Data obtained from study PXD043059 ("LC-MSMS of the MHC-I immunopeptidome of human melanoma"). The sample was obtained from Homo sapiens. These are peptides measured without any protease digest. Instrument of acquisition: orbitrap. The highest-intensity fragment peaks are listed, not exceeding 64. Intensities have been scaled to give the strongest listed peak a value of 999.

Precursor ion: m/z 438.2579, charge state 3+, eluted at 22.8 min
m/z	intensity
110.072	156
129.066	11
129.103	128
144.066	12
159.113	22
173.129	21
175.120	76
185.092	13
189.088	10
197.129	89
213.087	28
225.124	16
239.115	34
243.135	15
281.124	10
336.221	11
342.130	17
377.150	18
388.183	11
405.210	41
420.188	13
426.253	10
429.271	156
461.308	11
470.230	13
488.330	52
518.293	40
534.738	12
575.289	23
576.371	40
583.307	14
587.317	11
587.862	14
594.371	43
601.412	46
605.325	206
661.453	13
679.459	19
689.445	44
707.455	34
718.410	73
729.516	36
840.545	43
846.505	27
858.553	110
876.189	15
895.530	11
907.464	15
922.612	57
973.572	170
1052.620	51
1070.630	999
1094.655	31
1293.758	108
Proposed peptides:
#1 ELPDEKIGKKR [confident, 99%]
Calculated mass: 1311.7510 Da
Intensity explained: 51%
Cleavages seen: 7 of 10
Protein: Ribonucleases P/MRP protein subunit POP1 (POP1, Q99575)
Neutral mass: 1311.752 Da
Annotated peaks: 175.12 (y1); 185.09 (int(PD-28)); 213.09 (int(PD)); 225.12 (b2-18); 243.14 (b2); 342.13 (int(PDE)); 488.33 (y4); 583.31 (int(PDEKI)); 601.41 (y5); 729.52 (y6); 840.55 (y7-18); 858.55 (y7); 973.57 (y8); 1052.62 (y9-18); 1070.63 (y9)